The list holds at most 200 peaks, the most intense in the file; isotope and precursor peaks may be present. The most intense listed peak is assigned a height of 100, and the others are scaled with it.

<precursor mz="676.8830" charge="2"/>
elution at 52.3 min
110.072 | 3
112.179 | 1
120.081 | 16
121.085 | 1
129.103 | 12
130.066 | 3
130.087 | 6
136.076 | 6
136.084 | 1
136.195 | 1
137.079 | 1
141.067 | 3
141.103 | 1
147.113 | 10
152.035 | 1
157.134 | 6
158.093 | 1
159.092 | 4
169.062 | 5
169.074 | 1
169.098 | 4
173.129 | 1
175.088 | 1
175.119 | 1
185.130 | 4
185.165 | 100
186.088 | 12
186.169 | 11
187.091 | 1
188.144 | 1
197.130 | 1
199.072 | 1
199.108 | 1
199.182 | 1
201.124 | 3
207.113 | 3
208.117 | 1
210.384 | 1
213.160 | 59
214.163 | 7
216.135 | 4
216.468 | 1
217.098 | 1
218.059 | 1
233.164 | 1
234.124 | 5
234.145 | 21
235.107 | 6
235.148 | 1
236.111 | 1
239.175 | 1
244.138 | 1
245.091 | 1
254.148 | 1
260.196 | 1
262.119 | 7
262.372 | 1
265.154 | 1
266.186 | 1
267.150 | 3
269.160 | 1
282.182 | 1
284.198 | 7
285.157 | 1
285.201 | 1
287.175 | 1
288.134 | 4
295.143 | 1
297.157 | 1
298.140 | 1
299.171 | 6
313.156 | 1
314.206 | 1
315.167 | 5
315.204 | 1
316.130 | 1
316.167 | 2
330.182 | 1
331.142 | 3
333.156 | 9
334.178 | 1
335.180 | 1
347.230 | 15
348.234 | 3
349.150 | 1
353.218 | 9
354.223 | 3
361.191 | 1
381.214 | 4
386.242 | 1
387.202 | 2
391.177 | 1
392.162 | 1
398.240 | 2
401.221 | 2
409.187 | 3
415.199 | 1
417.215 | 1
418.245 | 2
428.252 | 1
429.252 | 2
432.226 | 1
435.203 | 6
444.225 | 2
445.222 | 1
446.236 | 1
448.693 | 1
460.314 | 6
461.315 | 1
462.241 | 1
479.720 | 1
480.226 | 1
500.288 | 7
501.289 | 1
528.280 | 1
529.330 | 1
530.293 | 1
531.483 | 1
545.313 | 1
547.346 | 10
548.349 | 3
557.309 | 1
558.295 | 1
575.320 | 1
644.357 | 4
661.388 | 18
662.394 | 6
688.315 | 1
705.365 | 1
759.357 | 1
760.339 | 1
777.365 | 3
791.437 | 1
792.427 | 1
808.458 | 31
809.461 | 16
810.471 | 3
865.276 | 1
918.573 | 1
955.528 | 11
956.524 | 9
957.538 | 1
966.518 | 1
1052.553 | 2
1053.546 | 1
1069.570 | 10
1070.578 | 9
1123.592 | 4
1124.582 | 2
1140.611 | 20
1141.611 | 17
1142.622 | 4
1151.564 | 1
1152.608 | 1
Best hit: VLANFFNSLLSK
ID confidence: almost certain, 99%
Not ruled out: -
Modified residues: none
Molecular formula: C64H101N15O17
Monoisotopic mass: 1351.7500 Da
Error: +1.1 ppm
Share of listed intensity explained: 78%
Backbone bonds with an ion: 10 of 11
Source protein: Cytoplasmic dynein 1 light intermediate chain 1 (DYNC1LI1, Q9Y6G9)
Residues: 443-454
Order not fixed by the main ion series: V1-L2
Assigned peaks: y(1) at 147.113 | y(2) at 234.145 | y(3) at 347.230 | y(4) at 460.314 | y(5) at 547.346 | y(6) at 661.388 | y(7) at 808.458 | y(8) at 955.528 | y(9) at 1069.570 | y(10) at 1140.611 | b(2) at 213.160 | b(3) at 284.198 | b(4) at 398.240 | b(5) at 545.313 | y(1)-H2O at 129.103 | y(1)-NH3 at 130.087 | y(2)-H2O at 216.135 | y(5)-H2O at 529.330 | y(6)-NH3 at 644.357 | y(7)-NH3 at 791.437 | b(3)-H2O at 266.186 | b(4)-NH3 at 381.214 | b(5)-NH3 at 528.280 | a(2) at 185.165 | internal LA-CO at 157.134 | internal AN-CO at 158.093 | internal SL-CO at 173.129 | internal LA at 185.130 | internal AN at 186.088 | internal SL at 201.124 | internal NF-CO at 234.124 | internal NF at 262.119 | internal FF-CO at 267.150 | internal FF at 295.143 | internal NSL-H2O at 297.157 | internal LAN at 299.171 | internal SLL at 314.206 | internal NSL at 315.167 | internal FNS-H2O at 331.142 | internal ANF at 333.156 | internal FNS at 349.150 | internal NFF at 409.187 | internal NSLL at 428.252 | internal ANFF at 480.226 | immonium F at 120.081 | immonium F M+1 at 121.085 | a(2) M+1 at 186.169 | internal AN M+1 at 187.091 | b(2) M+1 at 214.163 | y(2) M+1 at 235.148 | b(3) M+1 at 285.201 | internal NSL M+1 at 316.167 | y(3) M+1 at 348.234 | y(4) M+1 at 461.315 | y(5) M+1 at 548.349 | y(6) M+1 at 662.394 | y(7) M+1 at 809.461 | y(7) M+2 at 810.471 | y(8) M+1 at 956.524 | y(9) M+1 at 1070.578 | y(10) M+1 at 1141.611 | y(10) M+2 at 1142.622

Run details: In terms of species, the sample is from Homo sapiens. Fragmented using HCD.